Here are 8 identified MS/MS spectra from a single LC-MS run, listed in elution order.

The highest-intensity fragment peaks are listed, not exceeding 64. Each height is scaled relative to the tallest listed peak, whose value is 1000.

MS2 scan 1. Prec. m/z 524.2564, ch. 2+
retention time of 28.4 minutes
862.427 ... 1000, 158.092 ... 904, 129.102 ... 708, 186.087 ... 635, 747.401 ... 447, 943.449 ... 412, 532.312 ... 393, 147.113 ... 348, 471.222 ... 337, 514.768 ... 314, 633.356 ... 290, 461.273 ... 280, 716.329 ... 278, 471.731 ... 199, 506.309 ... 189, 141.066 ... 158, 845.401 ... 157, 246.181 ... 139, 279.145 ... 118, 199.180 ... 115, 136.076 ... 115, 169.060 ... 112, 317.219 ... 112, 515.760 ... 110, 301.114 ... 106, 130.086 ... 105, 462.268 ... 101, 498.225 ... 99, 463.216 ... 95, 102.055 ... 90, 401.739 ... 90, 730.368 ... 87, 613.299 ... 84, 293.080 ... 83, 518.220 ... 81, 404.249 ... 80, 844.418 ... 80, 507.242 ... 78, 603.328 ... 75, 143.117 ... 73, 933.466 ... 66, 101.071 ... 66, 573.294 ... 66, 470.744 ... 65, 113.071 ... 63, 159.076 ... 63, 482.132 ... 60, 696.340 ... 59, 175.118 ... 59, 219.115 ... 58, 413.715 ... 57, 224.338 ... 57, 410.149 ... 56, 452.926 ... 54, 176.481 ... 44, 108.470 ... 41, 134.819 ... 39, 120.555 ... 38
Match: NADNTAGSGLK [high, 99%]
Fragment matches:
- y(1)-H2O, 129.102
- y(1)-NH3, 130.086
- y(1), 147.113
- a(2), 158.092
- b(2)-NH3, 169.060
- b(2), 186.087
- b(3), 301.114
- y(3), 317.219
- y(4), 404.249
- y(5), 461.273
- y(6), 532.312
- y(7), 633.356
- y(8)-NH3, 730.368
- y(8), 747.401
- y(9)-H2O, 844.418
- y(9)-NH3, 845.401
- y(9), 862.427
- y(10), 933.466

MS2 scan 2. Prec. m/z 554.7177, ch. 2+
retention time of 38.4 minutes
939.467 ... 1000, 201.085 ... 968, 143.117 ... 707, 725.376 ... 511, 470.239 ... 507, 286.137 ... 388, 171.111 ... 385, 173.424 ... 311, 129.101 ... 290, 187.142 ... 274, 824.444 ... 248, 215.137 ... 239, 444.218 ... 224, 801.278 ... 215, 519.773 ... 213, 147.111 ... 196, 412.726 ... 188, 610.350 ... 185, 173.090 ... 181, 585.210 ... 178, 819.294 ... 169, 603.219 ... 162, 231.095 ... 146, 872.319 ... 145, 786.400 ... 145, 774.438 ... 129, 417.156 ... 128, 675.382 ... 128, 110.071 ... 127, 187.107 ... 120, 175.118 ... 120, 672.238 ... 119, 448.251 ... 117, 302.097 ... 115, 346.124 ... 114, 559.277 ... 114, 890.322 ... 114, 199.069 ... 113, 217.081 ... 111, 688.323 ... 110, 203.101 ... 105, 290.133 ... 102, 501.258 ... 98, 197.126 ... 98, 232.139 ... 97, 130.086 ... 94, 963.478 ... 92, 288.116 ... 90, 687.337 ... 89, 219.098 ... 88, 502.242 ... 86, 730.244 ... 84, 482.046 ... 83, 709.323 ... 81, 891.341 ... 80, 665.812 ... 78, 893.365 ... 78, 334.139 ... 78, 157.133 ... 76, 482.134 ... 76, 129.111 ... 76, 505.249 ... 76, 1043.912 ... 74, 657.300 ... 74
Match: TEDEGASEAEA [high, 99%]
Fragment matches:
- y(2)-H2O, 201.085
- a(2), 203.101
- y(2), 219.098
- b(2), 231.095
- internal ASE, 288.116
- y(3), 290.133
- internal DEG, 302.097
- b(3), 346.124
- internal SEAE, 417.156
- b(6)-H2O, 585.210
- b(6), 603.219
- b(7)-H2O, 672.238
- b(8)-H2O, 801.278
- b(8), 819.294
- b(9)-H2O, 872.319
- b(9), 890.322

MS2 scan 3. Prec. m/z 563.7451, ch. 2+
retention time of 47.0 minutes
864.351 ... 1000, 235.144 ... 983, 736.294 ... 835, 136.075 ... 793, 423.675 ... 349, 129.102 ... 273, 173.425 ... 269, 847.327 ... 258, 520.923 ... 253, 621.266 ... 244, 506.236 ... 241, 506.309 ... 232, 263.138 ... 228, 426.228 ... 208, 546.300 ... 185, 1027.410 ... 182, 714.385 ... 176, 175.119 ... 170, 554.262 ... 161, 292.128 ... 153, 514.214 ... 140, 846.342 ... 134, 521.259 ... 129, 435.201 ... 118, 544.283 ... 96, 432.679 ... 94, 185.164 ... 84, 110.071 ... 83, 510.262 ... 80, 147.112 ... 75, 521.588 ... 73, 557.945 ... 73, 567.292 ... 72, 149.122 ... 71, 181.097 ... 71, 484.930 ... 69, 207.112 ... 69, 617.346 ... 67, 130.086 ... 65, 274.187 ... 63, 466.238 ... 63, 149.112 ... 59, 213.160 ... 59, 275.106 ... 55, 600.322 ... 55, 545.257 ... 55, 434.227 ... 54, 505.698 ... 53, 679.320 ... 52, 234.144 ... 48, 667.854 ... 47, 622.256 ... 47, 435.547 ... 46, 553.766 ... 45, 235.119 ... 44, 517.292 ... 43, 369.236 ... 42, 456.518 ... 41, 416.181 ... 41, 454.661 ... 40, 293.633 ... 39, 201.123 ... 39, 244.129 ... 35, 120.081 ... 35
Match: VYQDDAC[+58.0055]VR [fairly high, 90%]
Fragment matches:
- immonium Y, 136.075
- y(1), 175.119
- a(2), 235.144
- b(2), 263.138
- y(2), 274.187
- internal YQ, 292.128
- y(7)-H2O++, 423.675
- y(7)++, 432.679
- y(3), 435.201
- y(8)-NH3++, 505.698
- y(4), 506.236
- y(8)++, 514.214
- y(5), 621.266
- y(6), 736.294
- y(7)-H2O, 846.342
- y(7)-NH3, 847.327
- y(7), 864.351
- y(8), 1027.410

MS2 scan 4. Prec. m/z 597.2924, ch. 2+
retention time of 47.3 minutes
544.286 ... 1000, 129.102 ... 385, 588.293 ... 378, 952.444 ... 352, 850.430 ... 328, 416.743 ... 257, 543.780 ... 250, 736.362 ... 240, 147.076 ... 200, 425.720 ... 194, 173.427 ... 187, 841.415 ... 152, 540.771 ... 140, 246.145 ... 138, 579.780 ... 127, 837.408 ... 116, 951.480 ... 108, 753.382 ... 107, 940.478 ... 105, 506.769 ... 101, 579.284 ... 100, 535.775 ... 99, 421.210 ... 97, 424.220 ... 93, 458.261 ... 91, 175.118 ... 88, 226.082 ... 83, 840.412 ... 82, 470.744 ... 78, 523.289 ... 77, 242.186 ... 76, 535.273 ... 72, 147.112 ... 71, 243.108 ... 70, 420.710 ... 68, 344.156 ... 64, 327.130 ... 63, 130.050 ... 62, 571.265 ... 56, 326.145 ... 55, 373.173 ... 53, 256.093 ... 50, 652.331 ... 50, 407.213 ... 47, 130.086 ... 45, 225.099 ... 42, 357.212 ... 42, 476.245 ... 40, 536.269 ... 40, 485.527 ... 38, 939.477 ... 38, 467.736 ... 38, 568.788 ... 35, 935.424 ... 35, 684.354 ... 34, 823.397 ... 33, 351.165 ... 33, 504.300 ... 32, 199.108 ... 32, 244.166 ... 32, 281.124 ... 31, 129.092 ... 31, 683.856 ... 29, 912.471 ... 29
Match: QNTPTEVGGYK [high, 99%]
Fragment matches:
- y(1)-H2O, 129.102
- y(1)-NH3, 130.086
- y(1), 147.112
- b(2)-H2O, 225.099
- b(2)-NH3, 226.082
- b(2), 243.108
- b(3)-H2O, 326.145
- b(3)-NH3, 327.130
- b(3), 344.156
- y(4), 424.220
- y(8)++, 425.720
- y(9)-NH3++, 467.736
- y(9)++, 476.245
- y(5), 523.289
- parent-H2O++, 588.293
- y(6), 652.331
- y(7)-NH3, 736.362
- y(7), 753.382
- y(8), 850.430
- y(9), 951.480

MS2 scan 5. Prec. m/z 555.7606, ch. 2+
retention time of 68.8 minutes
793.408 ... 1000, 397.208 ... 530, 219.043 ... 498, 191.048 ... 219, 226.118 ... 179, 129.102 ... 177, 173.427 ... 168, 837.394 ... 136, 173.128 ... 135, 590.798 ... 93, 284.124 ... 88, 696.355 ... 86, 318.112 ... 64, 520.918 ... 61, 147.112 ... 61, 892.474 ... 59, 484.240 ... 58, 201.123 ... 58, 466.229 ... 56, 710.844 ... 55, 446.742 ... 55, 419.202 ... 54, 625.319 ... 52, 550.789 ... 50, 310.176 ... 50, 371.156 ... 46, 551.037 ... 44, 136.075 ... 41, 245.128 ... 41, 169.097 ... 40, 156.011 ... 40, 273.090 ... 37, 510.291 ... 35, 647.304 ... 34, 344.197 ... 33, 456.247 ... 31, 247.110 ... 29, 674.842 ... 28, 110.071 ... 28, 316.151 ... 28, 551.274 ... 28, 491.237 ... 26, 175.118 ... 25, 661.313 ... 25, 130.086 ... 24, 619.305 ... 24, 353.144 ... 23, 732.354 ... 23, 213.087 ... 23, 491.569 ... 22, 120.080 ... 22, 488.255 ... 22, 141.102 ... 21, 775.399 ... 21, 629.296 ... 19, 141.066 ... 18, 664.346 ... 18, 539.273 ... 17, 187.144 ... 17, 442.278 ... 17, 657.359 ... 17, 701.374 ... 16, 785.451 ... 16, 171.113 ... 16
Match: GC[+58.0055]VPADSIYK [fairly high, 90%]
Fragment matches:
- y(1)-H2O, 129.102
- y(1)-NH3, 130.086
- immonium Y, 136.075
- internal PA-CO, 141.102
- y(1), 147.112
- internal PA, 169.097
- internal SI-CO, 173.128
- a(2), 191.048
- internal SI, 201.123
- b(2), 219.043
- internal PAD, 284.124
- y(2), 310.176
- internal DSI, 316.151
- b(3), 318.112
- internal PADS, 371.156
- y(7)++, 397.208
- y(8)++, 446.742
- internal PADSI, 484.240
- y(4), 510.291
- y(5), 625.319
- internal PADSIY, 647.304
- y(6), 696.355
- y(7)-H2O, 775.399
- y(7), 793.408
- y(8), 892.474

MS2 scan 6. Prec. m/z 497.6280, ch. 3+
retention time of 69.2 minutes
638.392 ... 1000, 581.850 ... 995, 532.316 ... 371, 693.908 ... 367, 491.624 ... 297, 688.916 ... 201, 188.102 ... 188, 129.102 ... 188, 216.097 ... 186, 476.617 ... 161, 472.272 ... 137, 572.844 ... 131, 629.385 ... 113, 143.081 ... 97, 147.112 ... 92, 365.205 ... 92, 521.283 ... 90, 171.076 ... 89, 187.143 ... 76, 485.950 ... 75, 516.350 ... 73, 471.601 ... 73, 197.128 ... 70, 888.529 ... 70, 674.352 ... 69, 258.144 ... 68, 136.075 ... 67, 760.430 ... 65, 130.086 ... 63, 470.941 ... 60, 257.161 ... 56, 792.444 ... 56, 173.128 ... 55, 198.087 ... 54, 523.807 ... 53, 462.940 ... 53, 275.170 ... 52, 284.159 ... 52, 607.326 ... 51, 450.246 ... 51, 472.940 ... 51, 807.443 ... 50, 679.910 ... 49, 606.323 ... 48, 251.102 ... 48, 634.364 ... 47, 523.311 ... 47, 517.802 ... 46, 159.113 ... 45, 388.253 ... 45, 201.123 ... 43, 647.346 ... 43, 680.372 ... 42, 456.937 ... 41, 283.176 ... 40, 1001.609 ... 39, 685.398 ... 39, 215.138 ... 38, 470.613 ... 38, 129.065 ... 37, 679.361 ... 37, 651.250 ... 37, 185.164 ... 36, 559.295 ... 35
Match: NTLVYRLDKLQK [high, 99%]
Fragment matches:
- y(1)-H2O, 129.102
- y(1)-NH3, 130.086
- immonium Y, 136.075
- y(1), 147.112
- internal TL-CO, 187.143
- a(2), 188.102
- internal TL-H2O, 197.128
- b(2)-H2O, 198.087
- internal TL, 215.138
- b(2), 216.097
- y(2)-H2O, 257.161
- y(2)-NH3, 258.144
- y(2), 275.170
- b(6)-H2O++, 365.205
- y(3), 388.253
- parent-H2O+++, 491.624
- y(4), 516.350
- y(8)-H2O++, 523.311
- y(8)-NH3++, 523.807
- y(8)++, 532.316
- y(9)-H2O++, 572.844
- y(9)++, 581.850
- y(10)-H2O++, 629.385
- y(10)++, 638.392
- y(11)-H2O++, 679.910
- y(11)++, 688.916

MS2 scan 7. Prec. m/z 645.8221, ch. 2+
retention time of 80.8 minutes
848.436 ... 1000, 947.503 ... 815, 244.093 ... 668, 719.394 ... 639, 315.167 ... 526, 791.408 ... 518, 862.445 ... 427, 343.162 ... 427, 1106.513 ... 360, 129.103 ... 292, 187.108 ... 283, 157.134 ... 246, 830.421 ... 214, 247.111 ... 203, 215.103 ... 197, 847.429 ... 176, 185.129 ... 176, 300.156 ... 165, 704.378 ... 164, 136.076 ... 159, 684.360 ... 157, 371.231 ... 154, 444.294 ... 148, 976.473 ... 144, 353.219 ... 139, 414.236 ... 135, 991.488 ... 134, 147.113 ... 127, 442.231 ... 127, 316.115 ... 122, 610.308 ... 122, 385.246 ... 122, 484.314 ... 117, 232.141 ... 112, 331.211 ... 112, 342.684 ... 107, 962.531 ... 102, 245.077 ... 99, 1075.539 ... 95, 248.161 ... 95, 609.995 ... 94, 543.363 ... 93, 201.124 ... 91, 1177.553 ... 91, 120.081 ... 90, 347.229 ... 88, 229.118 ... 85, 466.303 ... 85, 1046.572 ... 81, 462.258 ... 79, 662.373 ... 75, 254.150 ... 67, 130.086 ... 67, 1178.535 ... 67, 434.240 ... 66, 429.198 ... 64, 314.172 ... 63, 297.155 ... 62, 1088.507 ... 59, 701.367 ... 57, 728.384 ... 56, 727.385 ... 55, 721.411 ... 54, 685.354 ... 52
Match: LADEASC[+58.0055]VIVGR [fairly high, 90%]
Fragment matches:
- a(2), 157.134
- b(2), 185.129
- y(2), 232.141
- b(3), 300.156
- internal ADE, 316.115
- y(3), 331.211
- b(4), 429.198
- y(4), 444.294
- y(5), 543.363
- y(6), 704.378
- y(7), 791.408
- y(8), 862.445
- y(9), 991.488
- y(10)-H2O, 1088.507
- y(10), 1106.513
- y(11), 1177.553
Likely interfering peptide: AGDVVEGTVDSLK, charge 2, m/z 645.33; its peaks: y(1) 147.113, b(3) 244.093, b(4) 343.162, y(3) 347.229, b(5) 442.231, y(4) 462.258, y(6) 662.373, y(7) 719.394, y(8) 848.436, y(9) 947.503, y(10) 1046.572

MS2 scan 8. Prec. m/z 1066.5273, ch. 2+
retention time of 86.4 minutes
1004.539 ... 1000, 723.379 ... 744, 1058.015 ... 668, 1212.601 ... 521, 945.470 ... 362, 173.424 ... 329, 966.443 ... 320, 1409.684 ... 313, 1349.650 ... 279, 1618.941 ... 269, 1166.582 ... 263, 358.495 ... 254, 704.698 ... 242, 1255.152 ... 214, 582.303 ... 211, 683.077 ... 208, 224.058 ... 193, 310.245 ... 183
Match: IENVGGVNHFVQDGYQTVR [fairly high, 90%]
Fragment matches:
- y(6), 723.379
- y(17)++, 945.470
- parent-NH3++, 1058.015
- b(11), 1166.582
- y(10), 1212.601
- y(11), 1349.650
- b(13), 1409.684

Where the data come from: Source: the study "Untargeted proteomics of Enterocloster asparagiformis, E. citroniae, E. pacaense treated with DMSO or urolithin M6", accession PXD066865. Proteolytic enzyme: trypsin. Acquisition instrument: Orbitrap Fusion.